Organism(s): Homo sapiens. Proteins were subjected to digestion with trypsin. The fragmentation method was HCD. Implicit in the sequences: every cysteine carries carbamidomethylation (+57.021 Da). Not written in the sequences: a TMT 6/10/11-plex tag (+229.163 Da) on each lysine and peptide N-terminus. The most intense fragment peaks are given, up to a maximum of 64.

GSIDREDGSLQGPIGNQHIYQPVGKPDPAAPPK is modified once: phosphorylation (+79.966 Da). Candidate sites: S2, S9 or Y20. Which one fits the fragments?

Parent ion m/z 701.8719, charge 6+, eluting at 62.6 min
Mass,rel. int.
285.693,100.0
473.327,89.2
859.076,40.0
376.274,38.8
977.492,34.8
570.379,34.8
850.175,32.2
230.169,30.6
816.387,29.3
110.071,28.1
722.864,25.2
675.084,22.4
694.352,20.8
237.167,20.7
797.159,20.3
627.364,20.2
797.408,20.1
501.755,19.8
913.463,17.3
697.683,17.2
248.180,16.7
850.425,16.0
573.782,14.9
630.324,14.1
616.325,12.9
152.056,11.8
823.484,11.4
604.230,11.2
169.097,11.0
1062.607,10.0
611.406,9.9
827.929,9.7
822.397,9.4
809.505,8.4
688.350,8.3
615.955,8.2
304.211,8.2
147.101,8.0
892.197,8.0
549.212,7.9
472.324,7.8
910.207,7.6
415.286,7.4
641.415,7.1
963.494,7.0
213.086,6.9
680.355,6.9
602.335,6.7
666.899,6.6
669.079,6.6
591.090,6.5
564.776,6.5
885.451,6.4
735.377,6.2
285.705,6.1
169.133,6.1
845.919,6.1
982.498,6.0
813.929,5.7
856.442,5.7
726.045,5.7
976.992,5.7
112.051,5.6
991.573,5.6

When tested against b11++ at 694.352, b12++ at 722.864 and b17++ at 977.492, the placement at Y20 holds and the placement at S9 does not. Fits Y20, not S2: b11++ at 694.352, b12++ at 722.864 and b17++ at 977.492. The answer is Y20, corresponding to GSIDREDGSLQGPIGNQHIY(+79.97)QPVGKPDPAAPPK.

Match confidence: very high
Peak annotations: 376.274 y1 +K, 473.327 y2 +P, 237.167 y2++, 570.379 y3 +P, 285.693 y3++, 641.415 y4 +A, 809.505 y6 +PA, 602.335 b4, 501.755 b7++ +RED, 573.782 b9++ +GS, 630.324 b10++ +L, 694.352 b11++ +Q, 722.864 b12++ +G, 827.929 b14++ +PI, 856.442 b15++ +G, 913.463 b16++ +N, 977.492 b17++ +Q, 697.683 b18+++ +H, 735.377 b19+++ +I, 816.387 b20+++ +Y(+79.97), 859.076 b21+++ +Q, 564.776 b9-H2O++, 169.097 int PA, 213.086 int PD, 415.286 int GK, 611.406 int PVGK, 627.364 int GKPD, 823.484 int PVGKPD, 110.071 immonium H, 230.169 cleaved tag